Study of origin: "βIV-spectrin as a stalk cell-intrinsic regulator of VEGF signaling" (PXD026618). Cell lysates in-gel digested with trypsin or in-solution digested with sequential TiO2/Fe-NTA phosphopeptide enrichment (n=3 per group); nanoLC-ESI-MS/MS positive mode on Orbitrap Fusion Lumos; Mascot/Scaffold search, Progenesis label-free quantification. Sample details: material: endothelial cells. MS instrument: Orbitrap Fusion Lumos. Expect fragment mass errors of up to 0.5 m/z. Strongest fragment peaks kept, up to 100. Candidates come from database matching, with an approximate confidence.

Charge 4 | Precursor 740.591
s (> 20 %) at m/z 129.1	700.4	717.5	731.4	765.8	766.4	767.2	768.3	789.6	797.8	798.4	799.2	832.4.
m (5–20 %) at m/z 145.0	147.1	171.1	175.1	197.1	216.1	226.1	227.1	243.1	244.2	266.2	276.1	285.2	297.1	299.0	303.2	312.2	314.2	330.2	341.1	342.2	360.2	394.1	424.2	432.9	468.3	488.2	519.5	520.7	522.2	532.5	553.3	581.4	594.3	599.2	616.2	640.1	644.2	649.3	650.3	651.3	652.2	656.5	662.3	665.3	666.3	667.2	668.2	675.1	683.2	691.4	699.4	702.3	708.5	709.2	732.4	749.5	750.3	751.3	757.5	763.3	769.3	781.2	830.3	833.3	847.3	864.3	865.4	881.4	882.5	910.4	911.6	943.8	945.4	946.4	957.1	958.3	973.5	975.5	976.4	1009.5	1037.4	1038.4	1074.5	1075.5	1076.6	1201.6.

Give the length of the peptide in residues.
28 residues in total.

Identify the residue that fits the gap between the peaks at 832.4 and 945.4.
Subtraction gives 113.0, which matches the residue mass of leucine or isoleucine (L/I) (113.1).

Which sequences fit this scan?
SGASGPENFQVGSM(+15.99)PPAQQQITSGQM(+15.99)HR
Est. probability: 99%

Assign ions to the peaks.
y1 175.1 | y2 312.2 | y5 644.2 | y6 731.4 | y7 832.4 | y8 945.4 | y10 1201.6 | y14^2 797.8 | b2 145.0 | b3 216.1 | b5 360.2 | b9 847.3 | b10 975.5 | b11 1074.5 | b9-NH3 830.3 | b14^2 or b8-NH3 683.2 | y6 13C 732.4 | y7 13C 833.3 | y8 13C 946.4 | b10 13C 976.4

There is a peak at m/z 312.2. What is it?
m/z 312.2: y2, the last 2 residues (HR), charge 1+.

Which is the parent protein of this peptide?
Talin-1 (Tln1, P26039), residues 455 to 482.

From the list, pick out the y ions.
y1, y2, y5, y6, y7, y8, y10 and y14.